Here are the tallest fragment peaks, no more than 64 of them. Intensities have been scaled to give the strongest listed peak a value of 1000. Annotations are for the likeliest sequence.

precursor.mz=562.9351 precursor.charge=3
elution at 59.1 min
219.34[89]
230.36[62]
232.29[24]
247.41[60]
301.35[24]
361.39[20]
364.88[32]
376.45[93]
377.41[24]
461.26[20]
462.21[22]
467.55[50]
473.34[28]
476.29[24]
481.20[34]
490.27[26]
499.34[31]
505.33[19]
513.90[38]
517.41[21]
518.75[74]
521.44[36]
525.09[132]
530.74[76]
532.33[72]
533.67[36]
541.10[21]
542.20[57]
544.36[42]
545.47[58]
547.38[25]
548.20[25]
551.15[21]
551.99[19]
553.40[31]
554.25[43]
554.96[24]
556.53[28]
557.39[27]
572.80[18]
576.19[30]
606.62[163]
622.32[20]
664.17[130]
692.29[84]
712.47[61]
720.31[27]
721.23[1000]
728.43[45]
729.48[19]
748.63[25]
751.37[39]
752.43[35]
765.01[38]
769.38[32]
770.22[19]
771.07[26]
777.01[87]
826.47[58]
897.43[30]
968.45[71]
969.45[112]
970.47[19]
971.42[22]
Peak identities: {"y4": 461.26, "y5": 576.19, "y7++": 525.09, "y8++": 606.62, "y9++": 664.17, "y10++": 721.23, "b4": 476.29, "b10++": 728.43, "a2": 219.34}
Leading candidate: FVNDYDK(tmt)DNDGR
Certainty: high
Other contenders: nothing close
Mods: a TMT 6/10/11-plex tag on K7 | Calculated mass: 1685.7848 Da | Precursor mass error: -0.8 ppm | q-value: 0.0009 | Protein: Reticulocalbin-2 (Rcn2, Q8BP92) | Organism: Mus musculus | Order not shown by the fragments: F1-V2, D6-K7, N9-D10, G11-R12

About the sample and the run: The sample derives from Mus musculus. Sample conditions: strain: C2C12; material: myoblast cells; treatment: APEX-galectin-1 proximity labeling; extract: streptavidin enrichment of biotinylated proteins. enzyme=trypsin. These are CID spectra acquired on Orbitrap Fusion. Fragments were measured at unit resolution, so match them within 0.5 m/z.